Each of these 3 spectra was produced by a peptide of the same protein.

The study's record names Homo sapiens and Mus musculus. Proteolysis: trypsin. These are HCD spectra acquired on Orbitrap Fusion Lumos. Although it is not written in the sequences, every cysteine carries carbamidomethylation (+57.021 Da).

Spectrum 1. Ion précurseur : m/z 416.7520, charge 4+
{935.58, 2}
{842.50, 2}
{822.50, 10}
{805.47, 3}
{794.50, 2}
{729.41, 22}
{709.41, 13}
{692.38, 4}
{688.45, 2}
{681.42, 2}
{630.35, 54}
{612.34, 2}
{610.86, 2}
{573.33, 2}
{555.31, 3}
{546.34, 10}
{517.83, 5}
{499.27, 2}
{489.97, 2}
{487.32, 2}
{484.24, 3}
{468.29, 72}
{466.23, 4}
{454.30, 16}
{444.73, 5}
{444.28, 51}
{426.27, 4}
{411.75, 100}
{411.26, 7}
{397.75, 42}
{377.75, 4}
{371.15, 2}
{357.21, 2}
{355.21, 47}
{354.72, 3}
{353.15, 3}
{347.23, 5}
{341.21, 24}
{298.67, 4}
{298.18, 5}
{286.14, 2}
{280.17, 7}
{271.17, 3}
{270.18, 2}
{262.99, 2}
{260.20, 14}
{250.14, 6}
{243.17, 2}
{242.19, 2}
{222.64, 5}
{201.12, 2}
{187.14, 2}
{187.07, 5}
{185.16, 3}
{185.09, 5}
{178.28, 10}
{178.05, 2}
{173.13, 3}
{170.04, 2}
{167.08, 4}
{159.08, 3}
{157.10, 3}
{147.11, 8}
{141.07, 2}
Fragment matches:
  147.11 y1
  157.10 internal VG
  159.08 internal GE-28
  167.08 internal PS-18
  173.13 internal SI-28
  185.09 internal PS
  187.07 internal GE
  201.12 internal SI
  222.64 y4^2+
  242.19 y2-18
  243.17 y2-17
  250.14 b4^2+
  260.20 y2
  270.18 internal LVG
  280.17 internal PSI-18
  286.14 internal VGE
  298.18 internal PSI
  298.67 b5^2+
  347.23 y3
  355.21 b6^2+
  371.15 internal GEPS
  411.75 b7^2+
  426.27 y4-18
  444.28 y4
  468.29 b8^2+
  499.27 b4
  517.83 b9^2+
  546.34 b10^2+
  555.31 y5-18
  573.33 y5
  610.86 b11^2+
  612.34 y6-18
  630.35 y6
  681.42 a6
  692.38 b6-17
  709.41 b6
  729.41 y7
  794.50 a7
  805.47 b7-17
  822.50 b7
  842.50 y8
  935.58 b8
Assignment: RRGEPLILVGEPSIK (confidence 0.99)

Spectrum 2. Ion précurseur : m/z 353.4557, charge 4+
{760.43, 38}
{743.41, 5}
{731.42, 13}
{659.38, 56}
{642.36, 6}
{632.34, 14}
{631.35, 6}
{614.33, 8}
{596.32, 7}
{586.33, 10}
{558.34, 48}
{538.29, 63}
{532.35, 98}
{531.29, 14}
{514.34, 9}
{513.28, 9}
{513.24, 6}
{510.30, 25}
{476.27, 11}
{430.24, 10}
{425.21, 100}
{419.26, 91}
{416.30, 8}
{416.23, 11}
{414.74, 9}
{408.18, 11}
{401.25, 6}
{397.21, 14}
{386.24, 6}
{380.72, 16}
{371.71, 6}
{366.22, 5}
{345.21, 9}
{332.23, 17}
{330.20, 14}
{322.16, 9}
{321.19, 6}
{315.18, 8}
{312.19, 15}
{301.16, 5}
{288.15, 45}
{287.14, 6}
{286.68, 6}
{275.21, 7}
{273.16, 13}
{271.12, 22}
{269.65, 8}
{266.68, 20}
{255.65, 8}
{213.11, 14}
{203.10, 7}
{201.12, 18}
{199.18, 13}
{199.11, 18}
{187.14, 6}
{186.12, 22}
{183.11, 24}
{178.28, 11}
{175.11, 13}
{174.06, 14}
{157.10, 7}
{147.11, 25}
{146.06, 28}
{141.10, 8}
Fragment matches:
  147.11 y1
  175.11 internal TT-28
  199.11 internal PT
  203.10 internal TT
  213.11 b3^2+
  269.65 b4^2+
  271.12 b2-17
  288.15 b2
  315.18 internal TGR
  321.19 y6-18^2+
  330.20 y6^2+
  345.21 y3
  371.71 y7-18^2+
  380.72 y7^2+
  397.21 a3
  408.18 b3-17
  416.23 internal TTGR
  425.21 b3
  510.30 a4
  538.29 b4
  558.34 y5
  642.36 y6-17
  659.38 y6
  743.41 y7-17
  760.43 y7
Assignment: MRHLITTGRPTK (confidence 0.99)

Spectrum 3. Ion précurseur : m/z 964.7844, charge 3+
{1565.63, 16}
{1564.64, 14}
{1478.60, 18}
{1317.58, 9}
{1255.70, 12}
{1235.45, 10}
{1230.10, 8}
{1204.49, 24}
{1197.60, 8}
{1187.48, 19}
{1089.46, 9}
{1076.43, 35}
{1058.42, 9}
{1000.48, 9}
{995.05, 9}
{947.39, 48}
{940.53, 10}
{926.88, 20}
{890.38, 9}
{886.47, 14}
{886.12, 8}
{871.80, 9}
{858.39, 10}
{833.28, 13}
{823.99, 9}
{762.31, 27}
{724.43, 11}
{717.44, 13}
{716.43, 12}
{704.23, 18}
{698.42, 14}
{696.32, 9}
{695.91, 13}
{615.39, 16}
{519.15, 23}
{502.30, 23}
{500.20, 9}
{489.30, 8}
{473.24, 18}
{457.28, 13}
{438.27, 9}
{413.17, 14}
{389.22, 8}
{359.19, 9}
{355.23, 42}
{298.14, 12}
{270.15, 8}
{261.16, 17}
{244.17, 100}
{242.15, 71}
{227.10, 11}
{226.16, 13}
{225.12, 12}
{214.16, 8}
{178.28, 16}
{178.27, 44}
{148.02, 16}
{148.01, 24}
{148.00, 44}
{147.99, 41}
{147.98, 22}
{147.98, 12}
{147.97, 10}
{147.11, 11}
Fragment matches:
  147.11 y1
  214.16 a2
  225.12 b2-17
  226.16 y2-18
  227.10 internal PE
  242.15 b2
  244.17 y2
  261.16 internal LF
  298.14 internal PEA
  355.23 b3
  359.19 y3
  389.22 internal QLF
  413.17 internal PEAD
  473.24 y4
  500.20 internal PEADS
  502.30 b4
  519.15 internal CEND
  615.39 b5
  698.42 b6-18
  716.43 b6
  762.31 y6
  890.38 y7
  947.39 y8
  1058.42 y9-18
  1076.43 y9
  1187.48 y10-17
  1197.60 b11-18
  1204.49 y10
  1317.58 y11
  1564.64 y13
Assignment: LQLFITPEADSLSCLQEGQCENDPK (confidence 0.99)

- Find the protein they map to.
  Breast cancer type 2 susceptibility protein (BRCA2, P51587, Homo sapiens).